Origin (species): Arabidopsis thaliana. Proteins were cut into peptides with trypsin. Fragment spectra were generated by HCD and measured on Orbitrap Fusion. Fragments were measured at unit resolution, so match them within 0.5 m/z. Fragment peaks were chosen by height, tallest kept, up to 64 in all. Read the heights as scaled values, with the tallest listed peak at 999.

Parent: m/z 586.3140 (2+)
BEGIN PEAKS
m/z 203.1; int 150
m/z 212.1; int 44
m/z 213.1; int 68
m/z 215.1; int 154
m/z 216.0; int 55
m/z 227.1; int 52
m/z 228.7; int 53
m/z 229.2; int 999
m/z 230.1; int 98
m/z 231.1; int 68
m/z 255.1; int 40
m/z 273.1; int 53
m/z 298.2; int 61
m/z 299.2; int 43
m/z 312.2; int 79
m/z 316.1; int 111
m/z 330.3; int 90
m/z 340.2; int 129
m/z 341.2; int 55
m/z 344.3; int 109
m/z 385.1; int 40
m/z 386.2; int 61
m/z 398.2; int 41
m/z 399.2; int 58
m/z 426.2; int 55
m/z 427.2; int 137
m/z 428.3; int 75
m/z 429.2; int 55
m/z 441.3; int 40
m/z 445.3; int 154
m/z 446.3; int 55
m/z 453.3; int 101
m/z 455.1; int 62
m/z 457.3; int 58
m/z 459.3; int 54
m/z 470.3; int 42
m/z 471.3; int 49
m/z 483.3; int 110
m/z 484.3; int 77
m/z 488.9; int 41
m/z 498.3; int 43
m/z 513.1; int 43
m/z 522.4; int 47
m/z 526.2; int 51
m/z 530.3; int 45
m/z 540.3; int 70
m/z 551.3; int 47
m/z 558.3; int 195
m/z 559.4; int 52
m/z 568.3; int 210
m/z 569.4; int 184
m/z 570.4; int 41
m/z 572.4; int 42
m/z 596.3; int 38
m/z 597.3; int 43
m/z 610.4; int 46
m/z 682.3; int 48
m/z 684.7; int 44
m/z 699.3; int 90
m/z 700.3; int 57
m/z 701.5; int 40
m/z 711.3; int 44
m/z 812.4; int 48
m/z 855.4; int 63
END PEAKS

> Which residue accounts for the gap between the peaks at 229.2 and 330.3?
The difference is 101.1, which corresponds to threonine (T), residue mass 101.0.

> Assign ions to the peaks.
* 229.2 = y2 +PL
* 330.3 = y3 +T
* 215.1 = b2 +DV
* 316.1 = b3 +T
* 445.3 = b4 +E
* 558.3 = b5 +L
* 312.2 = y3-H2O
* 426.2 = y4-H2O
* 483.3 = y5-H2O
* 596.3 = y6-H2O
* 597.3 = y6-NH3
* 298.2 = b3-H2O
* 540.3 = b5-H2O
* 427.2 = b4-H2O or y4-NH3
* 446.3 = b4 13C
* 559.4 = b5 13C

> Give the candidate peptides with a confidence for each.
DVTELIGNTPL - confident

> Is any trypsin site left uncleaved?
None.

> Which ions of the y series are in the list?
y2 and y3.

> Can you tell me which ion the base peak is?
Ion y2 is the peak at m/z 229.2: the last 2 residues (PL), charge 1+.